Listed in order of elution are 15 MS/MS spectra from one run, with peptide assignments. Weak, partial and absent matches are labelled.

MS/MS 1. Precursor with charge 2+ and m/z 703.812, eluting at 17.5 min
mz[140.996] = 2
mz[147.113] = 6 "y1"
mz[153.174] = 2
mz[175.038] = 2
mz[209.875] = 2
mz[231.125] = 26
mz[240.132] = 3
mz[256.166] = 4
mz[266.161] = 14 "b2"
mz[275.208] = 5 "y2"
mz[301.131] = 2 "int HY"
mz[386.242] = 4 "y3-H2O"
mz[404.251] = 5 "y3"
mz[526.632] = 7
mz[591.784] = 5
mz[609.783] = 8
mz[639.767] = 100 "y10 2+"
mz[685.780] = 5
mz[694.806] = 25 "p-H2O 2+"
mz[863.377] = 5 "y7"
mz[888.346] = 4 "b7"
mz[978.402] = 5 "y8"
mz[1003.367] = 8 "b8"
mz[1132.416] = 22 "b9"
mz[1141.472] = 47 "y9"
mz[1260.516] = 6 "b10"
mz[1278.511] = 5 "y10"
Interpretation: KHYDNDDDEKK
Estimated probability: 95%
Runners-up: n/a
PTMs: none
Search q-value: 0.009

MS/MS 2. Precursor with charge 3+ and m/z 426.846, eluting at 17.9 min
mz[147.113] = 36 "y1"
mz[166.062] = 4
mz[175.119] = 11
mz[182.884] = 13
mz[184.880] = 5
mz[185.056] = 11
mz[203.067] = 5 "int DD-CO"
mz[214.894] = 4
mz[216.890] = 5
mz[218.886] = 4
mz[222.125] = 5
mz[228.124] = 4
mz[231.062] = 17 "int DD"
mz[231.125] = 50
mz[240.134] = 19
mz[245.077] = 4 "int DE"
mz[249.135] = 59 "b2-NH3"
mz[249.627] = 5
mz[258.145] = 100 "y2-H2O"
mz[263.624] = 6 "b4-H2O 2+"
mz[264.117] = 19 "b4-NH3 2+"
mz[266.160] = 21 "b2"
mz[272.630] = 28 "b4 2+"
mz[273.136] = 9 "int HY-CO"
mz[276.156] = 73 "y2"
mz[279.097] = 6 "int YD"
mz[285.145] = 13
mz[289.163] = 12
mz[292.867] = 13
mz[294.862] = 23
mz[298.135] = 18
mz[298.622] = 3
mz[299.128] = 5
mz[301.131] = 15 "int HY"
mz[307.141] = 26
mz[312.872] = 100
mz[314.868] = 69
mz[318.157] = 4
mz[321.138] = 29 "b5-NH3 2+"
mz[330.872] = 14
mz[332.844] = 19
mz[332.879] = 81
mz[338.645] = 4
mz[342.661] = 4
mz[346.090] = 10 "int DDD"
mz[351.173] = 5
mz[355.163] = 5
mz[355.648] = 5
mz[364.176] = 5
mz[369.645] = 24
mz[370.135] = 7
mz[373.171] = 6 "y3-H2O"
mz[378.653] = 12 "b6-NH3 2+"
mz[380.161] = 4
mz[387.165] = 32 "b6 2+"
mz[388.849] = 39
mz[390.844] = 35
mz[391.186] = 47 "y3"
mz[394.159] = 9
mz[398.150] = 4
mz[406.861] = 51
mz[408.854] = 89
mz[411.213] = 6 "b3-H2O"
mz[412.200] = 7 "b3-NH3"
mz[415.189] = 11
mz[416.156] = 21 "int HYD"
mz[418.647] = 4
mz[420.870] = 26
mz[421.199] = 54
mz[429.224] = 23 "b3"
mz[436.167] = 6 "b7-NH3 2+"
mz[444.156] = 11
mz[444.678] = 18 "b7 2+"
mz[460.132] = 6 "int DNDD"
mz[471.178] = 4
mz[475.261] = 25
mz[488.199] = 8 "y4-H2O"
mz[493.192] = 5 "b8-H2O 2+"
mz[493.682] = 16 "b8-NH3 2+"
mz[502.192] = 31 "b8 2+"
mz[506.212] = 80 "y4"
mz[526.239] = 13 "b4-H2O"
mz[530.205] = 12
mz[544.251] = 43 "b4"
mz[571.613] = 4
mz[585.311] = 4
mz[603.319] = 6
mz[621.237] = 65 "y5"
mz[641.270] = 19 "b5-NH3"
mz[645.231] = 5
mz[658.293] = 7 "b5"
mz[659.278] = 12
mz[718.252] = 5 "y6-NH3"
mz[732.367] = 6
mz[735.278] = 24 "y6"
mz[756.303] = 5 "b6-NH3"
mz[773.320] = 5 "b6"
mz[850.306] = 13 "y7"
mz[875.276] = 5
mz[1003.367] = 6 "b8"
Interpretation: KHYDNDDDEK
Estimated probability: 99%
Runners-up: n/a
PTMs: none
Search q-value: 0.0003

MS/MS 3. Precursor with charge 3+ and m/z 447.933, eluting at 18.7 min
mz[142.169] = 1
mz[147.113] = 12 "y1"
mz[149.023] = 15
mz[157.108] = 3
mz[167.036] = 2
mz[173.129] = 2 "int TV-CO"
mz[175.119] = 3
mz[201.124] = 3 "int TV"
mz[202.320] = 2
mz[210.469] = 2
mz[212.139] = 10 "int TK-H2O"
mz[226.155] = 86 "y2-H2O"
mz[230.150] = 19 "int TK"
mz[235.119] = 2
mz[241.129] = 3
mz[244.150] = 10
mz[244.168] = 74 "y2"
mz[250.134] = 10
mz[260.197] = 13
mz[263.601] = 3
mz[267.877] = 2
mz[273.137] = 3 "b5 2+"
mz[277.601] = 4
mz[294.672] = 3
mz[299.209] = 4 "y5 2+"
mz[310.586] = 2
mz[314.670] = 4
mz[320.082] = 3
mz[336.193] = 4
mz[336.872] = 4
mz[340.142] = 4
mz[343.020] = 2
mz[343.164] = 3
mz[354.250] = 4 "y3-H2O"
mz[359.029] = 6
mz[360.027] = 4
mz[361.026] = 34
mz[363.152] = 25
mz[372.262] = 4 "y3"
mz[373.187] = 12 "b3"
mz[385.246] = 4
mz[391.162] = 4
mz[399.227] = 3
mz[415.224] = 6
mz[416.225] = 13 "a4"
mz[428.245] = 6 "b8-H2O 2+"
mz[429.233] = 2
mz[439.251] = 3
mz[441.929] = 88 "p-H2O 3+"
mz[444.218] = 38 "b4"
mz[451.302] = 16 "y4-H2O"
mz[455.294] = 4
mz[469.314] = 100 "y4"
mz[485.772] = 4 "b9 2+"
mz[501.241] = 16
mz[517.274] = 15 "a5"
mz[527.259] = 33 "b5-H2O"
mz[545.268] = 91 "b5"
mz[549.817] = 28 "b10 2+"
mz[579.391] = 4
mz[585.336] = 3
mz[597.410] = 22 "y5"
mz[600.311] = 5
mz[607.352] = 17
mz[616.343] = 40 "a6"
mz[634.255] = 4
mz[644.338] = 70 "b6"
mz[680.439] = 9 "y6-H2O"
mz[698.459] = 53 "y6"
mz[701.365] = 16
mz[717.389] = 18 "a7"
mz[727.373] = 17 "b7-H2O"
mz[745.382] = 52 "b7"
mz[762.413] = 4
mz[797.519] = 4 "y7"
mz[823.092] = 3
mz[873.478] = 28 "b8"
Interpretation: RESATVTKPKPK
Estimated probability: 99%
Runners-up: n/a
PTMs: none
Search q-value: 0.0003

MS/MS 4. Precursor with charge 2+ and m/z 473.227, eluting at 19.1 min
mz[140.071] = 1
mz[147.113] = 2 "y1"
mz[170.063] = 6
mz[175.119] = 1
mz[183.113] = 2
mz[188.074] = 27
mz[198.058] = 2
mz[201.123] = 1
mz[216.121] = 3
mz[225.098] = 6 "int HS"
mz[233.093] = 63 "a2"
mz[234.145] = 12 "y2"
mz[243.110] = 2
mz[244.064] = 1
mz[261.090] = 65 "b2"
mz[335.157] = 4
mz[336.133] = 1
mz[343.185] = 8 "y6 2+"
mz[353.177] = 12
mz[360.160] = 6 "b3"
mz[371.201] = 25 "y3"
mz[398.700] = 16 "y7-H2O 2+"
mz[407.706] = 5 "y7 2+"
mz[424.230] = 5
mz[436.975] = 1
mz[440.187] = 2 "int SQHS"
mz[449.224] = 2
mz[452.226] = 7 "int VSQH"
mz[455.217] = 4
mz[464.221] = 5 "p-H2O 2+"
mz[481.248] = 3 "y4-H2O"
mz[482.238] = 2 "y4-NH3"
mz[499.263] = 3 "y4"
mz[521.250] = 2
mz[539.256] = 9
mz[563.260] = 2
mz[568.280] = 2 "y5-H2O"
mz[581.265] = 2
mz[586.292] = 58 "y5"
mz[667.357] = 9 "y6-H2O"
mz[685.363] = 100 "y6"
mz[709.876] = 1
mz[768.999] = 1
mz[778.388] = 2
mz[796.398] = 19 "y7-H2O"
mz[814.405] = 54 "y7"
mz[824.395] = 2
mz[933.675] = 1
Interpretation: MEVSQHSK
Estimated probability: 99%
Runners-up: n/a
PTMs: none
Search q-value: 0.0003

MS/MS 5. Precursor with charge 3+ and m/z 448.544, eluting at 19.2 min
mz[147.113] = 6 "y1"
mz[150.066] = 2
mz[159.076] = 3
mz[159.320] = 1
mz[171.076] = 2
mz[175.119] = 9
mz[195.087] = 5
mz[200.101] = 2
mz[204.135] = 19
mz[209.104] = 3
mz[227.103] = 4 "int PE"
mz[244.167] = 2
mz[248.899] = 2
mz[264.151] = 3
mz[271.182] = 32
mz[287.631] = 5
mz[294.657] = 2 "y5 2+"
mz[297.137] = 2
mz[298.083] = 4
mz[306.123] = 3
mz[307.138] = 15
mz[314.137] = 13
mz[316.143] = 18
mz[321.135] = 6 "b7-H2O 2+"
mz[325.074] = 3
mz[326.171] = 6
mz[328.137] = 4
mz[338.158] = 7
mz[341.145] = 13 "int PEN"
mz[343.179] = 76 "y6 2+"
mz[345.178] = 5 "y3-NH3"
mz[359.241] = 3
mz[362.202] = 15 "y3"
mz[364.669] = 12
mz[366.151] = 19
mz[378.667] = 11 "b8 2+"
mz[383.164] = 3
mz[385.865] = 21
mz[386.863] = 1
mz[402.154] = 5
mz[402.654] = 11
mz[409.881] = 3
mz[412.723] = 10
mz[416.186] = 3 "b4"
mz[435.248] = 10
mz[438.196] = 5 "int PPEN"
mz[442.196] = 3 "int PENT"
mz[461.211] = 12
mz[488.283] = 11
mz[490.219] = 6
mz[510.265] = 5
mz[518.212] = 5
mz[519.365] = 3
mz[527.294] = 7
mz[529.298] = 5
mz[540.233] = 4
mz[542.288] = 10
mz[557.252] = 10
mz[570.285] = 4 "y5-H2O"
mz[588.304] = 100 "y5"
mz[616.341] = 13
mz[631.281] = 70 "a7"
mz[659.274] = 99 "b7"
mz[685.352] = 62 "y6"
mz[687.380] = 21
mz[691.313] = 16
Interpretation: GSDRDGAPPENTK
Estimated probability: 90%
Runners-up: n/a
PTMs: none
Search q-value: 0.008
Another precursor seems to contribute: DAHGHHAQEALR (3+, m/z 447.89): y1 175.119, y3 359.241, y4 488.283, b5 518.212, y5 616.341, y6 687.380

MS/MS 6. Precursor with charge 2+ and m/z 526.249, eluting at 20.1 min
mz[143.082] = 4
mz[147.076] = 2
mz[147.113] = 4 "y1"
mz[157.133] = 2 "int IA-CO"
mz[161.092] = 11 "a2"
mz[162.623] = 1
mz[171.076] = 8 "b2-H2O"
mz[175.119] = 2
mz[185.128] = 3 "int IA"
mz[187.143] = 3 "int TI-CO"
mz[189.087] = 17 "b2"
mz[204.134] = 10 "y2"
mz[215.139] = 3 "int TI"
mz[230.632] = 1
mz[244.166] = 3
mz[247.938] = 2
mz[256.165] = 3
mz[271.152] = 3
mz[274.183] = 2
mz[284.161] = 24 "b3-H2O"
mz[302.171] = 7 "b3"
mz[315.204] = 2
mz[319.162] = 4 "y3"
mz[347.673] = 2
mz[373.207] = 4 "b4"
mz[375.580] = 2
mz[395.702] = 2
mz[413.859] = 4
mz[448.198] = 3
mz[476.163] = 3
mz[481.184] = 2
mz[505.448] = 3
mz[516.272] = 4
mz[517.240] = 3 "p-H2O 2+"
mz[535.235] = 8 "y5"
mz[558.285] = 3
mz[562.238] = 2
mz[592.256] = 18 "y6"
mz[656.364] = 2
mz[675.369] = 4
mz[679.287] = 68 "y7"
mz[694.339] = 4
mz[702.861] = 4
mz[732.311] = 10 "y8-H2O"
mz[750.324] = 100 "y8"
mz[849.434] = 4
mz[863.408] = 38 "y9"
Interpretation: STIASGSEDGK
Estimated probability: 99%
Runners-up: n/a
PTMs: none
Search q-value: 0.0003
Protein match: Protein transport protein SEC13 homolog A (SEC13A, Q9SRI1)

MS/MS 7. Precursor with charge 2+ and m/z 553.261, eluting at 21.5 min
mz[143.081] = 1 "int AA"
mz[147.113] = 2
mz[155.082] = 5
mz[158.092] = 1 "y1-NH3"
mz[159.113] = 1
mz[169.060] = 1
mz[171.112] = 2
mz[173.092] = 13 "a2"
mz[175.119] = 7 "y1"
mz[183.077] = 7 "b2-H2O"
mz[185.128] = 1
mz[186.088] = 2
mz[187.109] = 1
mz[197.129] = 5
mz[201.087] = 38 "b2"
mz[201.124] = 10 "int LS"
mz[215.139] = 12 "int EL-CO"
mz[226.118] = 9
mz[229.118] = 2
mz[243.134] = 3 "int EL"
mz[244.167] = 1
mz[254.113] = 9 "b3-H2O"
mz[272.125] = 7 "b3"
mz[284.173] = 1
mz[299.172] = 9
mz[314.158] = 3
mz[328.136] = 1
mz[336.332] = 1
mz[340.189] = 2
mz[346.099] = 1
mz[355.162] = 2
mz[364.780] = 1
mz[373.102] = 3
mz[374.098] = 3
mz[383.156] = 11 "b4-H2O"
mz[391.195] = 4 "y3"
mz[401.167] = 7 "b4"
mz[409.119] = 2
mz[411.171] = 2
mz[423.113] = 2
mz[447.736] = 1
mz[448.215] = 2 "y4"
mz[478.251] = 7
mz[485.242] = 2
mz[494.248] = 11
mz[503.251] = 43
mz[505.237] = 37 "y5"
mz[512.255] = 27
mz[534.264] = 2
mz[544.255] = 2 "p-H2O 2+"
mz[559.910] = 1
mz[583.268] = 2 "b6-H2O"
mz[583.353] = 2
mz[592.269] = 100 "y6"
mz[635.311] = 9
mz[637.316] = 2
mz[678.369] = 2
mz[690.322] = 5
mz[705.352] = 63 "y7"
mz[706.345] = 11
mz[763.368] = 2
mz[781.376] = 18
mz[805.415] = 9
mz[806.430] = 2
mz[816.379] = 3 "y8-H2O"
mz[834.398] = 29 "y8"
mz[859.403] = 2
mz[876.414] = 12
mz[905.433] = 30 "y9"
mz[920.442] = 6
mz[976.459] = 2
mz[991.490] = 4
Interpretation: EAAELSGGSER
Estimated probability: 99%
Runners-up: n/a
PTMs: none
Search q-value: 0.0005

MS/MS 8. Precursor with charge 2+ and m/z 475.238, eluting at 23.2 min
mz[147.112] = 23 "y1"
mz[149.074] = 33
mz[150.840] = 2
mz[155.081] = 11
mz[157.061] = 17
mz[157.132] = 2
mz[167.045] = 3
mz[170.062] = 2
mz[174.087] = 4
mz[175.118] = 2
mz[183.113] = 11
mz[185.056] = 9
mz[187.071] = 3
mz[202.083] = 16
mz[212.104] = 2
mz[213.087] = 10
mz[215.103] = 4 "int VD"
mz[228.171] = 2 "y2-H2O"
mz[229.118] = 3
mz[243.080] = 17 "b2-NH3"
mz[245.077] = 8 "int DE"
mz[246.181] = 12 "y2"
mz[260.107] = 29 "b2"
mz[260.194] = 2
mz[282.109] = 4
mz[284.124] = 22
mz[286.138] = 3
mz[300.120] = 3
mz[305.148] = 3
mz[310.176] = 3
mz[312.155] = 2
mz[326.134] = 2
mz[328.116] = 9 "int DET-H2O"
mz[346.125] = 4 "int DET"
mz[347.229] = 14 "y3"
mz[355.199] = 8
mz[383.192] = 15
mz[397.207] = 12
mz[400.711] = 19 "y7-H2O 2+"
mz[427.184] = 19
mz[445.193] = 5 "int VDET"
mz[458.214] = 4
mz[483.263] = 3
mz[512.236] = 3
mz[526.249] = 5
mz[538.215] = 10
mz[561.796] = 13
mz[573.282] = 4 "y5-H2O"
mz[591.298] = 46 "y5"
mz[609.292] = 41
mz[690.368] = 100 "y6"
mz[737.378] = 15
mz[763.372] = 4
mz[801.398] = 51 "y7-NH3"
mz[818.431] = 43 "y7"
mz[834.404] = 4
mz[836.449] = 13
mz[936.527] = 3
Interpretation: MQVDETVK
Estimated probability: 99%
Runners-up: n/a
PTMs: none
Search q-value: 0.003

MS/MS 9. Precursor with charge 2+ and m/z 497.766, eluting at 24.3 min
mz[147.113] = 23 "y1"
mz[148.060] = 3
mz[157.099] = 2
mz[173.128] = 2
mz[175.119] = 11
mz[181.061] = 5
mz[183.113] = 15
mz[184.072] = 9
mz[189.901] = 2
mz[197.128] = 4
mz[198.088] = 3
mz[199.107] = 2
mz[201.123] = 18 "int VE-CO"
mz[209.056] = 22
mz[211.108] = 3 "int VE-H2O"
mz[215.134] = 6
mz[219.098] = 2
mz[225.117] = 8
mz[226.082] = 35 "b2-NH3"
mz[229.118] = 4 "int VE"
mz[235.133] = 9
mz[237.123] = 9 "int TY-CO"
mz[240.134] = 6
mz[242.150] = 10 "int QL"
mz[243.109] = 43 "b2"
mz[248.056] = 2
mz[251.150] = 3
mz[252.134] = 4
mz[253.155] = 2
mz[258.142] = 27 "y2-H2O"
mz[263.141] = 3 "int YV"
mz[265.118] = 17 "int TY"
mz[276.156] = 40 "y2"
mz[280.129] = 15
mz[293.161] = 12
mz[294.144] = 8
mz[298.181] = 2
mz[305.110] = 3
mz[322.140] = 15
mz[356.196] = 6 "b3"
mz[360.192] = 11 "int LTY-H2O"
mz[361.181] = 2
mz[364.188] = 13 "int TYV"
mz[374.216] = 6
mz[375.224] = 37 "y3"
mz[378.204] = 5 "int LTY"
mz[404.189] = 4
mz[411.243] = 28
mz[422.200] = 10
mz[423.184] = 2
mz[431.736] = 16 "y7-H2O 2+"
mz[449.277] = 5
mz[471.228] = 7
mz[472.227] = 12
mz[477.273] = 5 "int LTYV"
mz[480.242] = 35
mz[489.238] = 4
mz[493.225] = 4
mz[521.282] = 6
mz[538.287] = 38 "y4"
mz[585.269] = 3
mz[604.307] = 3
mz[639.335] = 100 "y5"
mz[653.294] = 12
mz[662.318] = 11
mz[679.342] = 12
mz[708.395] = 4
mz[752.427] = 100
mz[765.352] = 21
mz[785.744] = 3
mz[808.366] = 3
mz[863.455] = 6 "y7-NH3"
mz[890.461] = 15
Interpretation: NQLTYVEK
Estimated probability: 99%
Runners-up: n/a
PTMs: none
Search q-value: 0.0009

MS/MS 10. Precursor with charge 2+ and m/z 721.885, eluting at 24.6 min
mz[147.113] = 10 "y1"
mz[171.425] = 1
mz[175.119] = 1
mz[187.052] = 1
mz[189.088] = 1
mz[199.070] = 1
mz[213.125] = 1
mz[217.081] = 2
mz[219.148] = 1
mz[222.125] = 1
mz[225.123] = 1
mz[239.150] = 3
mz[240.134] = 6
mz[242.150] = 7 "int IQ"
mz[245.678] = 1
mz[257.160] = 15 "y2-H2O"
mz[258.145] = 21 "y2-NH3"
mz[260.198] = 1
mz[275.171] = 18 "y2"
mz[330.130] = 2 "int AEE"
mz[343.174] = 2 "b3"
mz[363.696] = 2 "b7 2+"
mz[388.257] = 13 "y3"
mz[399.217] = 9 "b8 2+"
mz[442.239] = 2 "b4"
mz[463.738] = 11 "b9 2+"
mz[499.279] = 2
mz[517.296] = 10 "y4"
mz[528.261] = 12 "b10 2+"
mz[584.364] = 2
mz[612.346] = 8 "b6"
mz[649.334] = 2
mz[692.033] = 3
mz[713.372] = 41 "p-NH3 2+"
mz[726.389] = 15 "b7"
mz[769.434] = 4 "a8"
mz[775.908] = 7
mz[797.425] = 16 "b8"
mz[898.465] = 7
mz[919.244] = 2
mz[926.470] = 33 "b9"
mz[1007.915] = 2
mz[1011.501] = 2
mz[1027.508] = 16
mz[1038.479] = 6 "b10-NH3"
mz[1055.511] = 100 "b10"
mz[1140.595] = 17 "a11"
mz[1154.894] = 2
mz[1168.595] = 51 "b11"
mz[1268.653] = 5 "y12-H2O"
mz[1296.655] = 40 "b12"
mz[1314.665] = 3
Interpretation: RGEVGLNAEEIQK
Estimated probability: 99%
Runners-up: n/a
PTMs: none
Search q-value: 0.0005

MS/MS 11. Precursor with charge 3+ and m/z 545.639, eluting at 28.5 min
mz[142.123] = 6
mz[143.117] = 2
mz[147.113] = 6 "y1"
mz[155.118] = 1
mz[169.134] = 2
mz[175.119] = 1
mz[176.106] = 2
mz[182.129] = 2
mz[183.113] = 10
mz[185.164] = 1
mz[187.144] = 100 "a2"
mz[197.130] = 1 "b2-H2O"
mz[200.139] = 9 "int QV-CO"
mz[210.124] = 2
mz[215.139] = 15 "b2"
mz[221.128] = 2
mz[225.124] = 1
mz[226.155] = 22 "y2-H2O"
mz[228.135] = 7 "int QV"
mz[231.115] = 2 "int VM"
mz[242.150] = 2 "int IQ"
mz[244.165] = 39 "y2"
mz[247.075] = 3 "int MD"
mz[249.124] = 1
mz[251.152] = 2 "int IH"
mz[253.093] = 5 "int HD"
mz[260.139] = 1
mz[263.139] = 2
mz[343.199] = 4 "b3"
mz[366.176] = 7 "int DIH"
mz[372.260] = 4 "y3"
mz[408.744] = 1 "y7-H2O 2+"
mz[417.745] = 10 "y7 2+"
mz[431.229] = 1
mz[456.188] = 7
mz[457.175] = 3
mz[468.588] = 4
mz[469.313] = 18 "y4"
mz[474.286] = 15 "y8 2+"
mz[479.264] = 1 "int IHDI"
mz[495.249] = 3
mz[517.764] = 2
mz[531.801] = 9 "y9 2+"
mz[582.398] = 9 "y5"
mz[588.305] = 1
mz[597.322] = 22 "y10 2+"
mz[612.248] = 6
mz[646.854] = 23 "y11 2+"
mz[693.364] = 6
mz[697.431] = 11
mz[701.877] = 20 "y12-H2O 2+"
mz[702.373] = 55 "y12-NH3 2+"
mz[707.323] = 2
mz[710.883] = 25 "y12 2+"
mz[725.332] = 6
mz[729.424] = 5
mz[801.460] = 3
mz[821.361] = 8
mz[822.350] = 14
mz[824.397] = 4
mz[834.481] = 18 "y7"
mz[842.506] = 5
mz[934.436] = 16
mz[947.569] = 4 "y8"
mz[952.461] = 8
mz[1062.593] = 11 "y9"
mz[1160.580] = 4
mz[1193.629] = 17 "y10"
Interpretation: TIQVMDIHDIPKPK
Estimated probability: 99%
Runners-up: n/a
PTMs: none
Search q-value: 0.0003

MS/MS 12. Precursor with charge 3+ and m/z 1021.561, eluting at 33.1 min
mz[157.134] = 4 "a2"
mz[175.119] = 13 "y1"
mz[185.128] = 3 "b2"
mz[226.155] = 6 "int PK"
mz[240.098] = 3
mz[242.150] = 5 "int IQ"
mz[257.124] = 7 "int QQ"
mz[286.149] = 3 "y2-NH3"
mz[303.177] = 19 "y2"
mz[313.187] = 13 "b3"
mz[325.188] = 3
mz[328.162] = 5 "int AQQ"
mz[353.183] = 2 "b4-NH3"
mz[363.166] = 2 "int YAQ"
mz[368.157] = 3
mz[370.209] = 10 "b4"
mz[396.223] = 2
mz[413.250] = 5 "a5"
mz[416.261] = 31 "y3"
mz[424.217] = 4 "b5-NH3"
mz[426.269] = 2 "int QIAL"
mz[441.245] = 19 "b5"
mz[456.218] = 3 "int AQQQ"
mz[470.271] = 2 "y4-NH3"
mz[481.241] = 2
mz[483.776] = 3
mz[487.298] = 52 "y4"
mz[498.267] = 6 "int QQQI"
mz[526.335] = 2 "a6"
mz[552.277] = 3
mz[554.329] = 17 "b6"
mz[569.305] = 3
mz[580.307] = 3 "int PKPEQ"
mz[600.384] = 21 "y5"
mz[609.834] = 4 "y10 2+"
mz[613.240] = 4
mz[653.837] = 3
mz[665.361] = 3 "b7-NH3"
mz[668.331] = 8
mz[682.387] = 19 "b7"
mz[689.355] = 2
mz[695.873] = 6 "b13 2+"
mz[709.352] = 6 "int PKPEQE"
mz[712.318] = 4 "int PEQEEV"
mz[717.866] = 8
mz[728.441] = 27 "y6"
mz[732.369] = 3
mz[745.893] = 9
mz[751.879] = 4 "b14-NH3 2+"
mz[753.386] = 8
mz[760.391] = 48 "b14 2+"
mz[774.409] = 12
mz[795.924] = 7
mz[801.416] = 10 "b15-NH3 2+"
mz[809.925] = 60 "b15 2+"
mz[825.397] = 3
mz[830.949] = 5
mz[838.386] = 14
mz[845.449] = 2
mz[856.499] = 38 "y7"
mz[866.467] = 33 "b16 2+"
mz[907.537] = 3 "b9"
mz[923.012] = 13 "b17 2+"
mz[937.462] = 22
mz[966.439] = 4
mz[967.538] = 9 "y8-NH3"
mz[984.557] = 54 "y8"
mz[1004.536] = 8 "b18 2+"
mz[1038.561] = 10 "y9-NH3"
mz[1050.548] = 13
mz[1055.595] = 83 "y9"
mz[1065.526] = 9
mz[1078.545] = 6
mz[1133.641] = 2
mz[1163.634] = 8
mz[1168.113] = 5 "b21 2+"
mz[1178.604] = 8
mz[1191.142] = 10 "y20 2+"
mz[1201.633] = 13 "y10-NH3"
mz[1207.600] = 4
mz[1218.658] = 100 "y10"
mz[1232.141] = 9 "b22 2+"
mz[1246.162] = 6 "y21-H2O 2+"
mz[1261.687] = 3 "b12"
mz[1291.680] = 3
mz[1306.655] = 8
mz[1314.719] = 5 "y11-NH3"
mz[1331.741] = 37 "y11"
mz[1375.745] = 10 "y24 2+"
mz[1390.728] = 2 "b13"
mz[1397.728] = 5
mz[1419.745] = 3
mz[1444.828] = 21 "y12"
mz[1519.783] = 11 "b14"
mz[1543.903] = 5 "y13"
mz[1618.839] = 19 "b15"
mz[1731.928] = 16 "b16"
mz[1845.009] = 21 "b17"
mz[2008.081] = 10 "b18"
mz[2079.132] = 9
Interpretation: AIQGAIQPKPEQEEVLLYAQQQIALQR
Estimated probability: 99%
Runners-up: n/a
PTMs: none
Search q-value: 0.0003

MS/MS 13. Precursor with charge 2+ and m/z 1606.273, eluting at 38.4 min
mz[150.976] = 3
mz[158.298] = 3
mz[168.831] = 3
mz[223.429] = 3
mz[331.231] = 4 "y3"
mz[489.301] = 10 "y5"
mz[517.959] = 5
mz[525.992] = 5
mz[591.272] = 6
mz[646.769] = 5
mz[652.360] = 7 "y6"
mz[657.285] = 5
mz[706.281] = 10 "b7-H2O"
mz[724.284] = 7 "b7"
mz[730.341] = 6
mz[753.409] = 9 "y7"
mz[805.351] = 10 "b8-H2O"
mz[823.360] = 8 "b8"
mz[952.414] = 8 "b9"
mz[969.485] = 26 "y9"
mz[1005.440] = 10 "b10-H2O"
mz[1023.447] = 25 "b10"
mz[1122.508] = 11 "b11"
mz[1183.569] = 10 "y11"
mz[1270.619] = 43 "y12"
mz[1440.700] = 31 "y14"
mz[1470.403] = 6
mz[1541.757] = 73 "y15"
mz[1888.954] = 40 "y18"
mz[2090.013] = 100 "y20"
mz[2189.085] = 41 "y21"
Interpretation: AETMAGYVEAVSNSFITGISDVSETYSAAIK
Estimated probability: 99%
Runners-up: n/a
PTMs: none
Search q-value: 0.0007

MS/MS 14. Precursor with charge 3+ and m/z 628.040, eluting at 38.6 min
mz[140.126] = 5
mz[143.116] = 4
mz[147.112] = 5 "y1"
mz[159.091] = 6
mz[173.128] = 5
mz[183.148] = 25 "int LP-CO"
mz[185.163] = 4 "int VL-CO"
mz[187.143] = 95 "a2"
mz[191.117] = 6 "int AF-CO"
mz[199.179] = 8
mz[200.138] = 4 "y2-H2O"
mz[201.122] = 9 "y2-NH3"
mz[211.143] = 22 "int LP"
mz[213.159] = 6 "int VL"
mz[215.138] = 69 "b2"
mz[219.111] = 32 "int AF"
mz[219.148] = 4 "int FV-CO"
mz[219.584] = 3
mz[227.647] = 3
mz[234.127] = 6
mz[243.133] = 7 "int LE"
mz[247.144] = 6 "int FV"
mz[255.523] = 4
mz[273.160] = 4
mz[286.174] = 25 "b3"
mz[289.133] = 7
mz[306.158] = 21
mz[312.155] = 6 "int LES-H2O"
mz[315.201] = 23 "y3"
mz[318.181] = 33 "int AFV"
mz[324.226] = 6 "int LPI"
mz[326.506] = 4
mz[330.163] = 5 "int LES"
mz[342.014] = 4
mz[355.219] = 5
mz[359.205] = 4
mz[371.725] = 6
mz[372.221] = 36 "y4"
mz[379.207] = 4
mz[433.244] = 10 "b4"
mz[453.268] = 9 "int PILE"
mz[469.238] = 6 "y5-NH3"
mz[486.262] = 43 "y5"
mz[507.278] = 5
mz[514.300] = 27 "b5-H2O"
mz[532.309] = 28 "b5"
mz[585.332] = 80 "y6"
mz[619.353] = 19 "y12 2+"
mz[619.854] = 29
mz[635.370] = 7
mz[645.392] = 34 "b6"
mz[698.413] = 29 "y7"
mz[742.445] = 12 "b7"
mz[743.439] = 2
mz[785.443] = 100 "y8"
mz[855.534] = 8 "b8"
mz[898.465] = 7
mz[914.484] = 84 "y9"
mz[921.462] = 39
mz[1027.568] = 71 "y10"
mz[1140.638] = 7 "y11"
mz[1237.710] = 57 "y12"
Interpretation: TLAFVLPILESLVNGPAK
Estimated probability: 99%
Runners-up: n/a
PTMs: none
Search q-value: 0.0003

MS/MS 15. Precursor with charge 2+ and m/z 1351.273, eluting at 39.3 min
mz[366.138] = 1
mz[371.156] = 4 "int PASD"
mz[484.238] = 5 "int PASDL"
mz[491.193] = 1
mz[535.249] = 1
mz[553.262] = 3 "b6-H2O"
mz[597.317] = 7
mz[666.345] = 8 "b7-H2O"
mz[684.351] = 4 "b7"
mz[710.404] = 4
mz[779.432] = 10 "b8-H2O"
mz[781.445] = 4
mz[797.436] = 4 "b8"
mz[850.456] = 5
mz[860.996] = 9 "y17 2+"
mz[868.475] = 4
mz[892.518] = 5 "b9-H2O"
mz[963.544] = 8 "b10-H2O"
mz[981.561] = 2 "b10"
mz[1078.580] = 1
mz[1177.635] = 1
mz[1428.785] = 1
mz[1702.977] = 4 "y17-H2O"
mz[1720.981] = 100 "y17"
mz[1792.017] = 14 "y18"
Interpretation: SLPASDLILAPPVSVDDLALAVINAVK
Estimated probability: 60%
Runners-up: none of these (40%)

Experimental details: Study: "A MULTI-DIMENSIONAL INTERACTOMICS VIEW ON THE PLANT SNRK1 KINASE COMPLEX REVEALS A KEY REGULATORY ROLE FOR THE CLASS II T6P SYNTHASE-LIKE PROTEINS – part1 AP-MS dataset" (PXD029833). The sample comes from Arabidopsis thaliana. Peptides were generated by digestion with trypsin.